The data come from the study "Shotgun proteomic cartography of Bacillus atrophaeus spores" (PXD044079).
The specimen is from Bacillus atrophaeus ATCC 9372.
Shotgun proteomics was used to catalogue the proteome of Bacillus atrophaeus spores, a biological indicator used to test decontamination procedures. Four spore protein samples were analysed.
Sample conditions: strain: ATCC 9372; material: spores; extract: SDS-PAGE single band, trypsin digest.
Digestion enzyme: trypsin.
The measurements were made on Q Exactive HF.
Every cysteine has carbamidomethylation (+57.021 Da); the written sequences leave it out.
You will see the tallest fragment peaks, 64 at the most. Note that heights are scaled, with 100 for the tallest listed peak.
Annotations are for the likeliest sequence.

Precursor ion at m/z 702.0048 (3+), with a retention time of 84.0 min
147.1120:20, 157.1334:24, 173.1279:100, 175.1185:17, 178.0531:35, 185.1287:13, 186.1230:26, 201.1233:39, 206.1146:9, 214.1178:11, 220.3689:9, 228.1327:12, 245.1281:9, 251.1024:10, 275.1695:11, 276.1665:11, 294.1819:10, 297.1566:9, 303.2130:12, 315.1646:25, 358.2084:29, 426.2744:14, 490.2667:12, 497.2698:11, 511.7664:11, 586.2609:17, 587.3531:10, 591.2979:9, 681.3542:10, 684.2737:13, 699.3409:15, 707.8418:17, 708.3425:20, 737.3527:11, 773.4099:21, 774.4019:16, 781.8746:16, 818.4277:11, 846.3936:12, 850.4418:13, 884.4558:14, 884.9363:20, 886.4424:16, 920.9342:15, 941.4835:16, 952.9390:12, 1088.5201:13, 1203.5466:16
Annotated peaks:
358.21 → y3 +PKN
587.35 → y5 +TK
294.18 → y5++
773.41 → y7 +GE
1088.52 → y9 +WE
1203.55 → y10 +D
201.12 → b2 +TV
315.16 → b3 +N
884.46 → y8-H2O
297.16 → b3-H2O
173.13 → a2
Suggested sequence: TVNVEGGMLDWEGETKPKN (fairly high, 90%)
PTMs: none; Molecular formula: C90H142N24O32S; Calculated monoisotopic mass: 2102.9943 Da; Precursor mass error: -0.8 ppm; Intensity explained: 35%; Cleavages seen: 7 of 18; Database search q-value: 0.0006; Source protein: YtwF (BATR1942_12925, A0ABM5M0H9); Residues: 85-103; Observed mass: 2102.993 Da; Residues the ladder does not order: T1-V2, V4-L9, W11-E12, G13-E14, T15-K16, P17-N19